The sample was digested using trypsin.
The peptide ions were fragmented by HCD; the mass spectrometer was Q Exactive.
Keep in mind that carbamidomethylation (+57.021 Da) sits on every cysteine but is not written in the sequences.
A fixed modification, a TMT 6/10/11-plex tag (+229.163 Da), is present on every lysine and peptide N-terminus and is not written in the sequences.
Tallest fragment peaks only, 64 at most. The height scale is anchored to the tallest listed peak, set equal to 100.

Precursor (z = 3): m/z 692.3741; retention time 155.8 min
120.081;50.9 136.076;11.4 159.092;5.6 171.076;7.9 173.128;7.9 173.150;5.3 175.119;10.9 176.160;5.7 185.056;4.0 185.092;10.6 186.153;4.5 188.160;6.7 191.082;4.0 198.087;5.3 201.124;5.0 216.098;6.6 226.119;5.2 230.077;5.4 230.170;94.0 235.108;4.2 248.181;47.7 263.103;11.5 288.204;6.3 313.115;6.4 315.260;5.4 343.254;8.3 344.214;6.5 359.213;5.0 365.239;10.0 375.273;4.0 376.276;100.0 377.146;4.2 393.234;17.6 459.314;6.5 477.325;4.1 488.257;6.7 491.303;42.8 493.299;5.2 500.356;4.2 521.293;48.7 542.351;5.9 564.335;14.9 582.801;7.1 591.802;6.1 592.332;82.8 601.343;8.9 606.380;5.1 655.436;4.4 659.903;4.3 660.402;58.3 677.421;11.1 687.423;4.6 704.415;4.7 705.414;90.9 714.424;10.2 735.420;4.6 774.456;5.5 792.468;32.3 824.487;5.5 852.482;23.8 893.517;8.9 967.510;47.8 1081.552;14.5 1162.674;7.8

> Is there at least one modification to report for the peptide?
No, there is none to report.

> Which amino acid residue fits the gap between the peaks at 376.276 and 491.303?
Here the gap is 115.027, a match for aspartate (D) with its residue mass of 115.027.

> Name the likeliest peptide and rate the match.
  YQAIFDNTTSLTDK - 99%

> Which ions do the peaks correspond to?
376.276 y1, 491.303 y2, 792.468 y5, 893.517 y6, 393.234 b1, 521.293 b2, 592.332 b3, 705.414 b4, 852.482 b5, 967.510 b6, 1081.552 b7, 687.423 y4-H2O, 344.214 y4-H2O 2+, 774.456 y5-H2O, 365.239 a1, 493.299 a2, 564.335 a3, 677.421 a4, 824.487 a5, 173.128 int SL-CO, 198.087 int NT-H2O, 201.124 int SL, 216.098 int NT, 230.077 int DN, 235.108 int FD-CO, 263.103 int FD, 377.146 int FDN, 120.081 immonium F, 136.076 immonium Y, 230.170 tag ion